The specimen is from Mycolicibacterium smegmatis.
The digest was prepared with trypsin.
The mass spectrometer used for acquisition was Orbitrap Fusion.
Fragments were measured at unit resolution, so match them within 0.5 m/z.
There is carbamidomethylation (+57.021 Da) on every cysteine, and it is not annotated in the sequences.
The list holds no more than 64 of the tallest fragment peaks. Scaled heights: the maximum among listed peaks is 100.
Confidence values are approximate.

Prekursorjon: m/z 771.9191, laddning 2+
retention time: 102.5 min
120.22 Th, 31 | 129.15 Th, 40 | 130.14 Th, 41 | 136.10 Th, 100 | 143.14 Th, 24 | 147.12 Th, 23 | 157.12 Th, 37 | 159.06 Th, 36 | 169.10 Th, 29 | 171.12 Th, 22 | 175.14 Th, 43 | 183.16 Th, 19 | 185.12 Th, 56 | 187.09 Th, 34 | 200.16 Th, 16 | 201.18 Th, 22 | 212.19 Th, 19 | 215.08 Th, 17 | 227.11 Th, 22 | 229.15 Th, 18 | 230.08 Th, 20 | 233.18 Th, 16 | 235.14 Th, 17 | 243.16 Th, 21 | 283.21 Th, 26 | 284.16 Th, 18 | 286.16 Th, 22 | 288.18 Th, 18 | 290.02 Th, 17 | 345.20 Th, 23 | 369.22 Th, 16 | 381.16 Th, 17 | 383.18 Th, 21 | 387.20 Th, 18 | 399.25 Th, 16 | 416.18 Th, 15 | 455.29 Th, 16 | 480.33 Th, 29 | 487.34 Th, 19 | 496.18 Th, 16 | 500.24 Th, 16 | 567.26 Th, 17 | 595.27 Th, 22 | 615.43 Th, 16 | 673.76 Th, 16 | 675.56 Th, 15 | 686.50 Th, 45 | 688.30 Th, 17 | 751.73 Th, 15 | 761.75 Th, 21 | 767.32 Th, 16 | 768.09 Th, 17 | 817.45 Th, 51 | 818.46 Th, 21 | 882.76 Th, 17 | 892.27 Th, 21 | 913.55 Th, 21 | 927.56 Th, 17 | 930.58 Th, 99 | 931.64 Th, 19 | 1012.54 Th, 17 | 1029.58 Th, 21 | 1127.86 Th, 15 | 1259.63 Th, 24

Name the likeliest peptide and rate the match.
LGIDDVLMAQAAGIR [0.99]

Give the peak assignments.
- 143.14: a2
- 157.12: y1-H2O
- 171.12: b2
- 175.14: y1
- 288.18: y2
- 345.20: y3
- 381.16: b4-H2O
- 399.25: b4
- 416.18: y4
- 487.34: y5
- 496.18: b5-H2O
- 595.27: b6-H2O
- 615.43: y6
- 686.50: y7
- 817.45: y8
- 818.46: y8 M+1
- 913.55: y9-NH3
- 930.58: y9
- 931.64: y9 M+1
- 1012.54: y10-NH3
- 1029.58: y10
- 1259.63: y12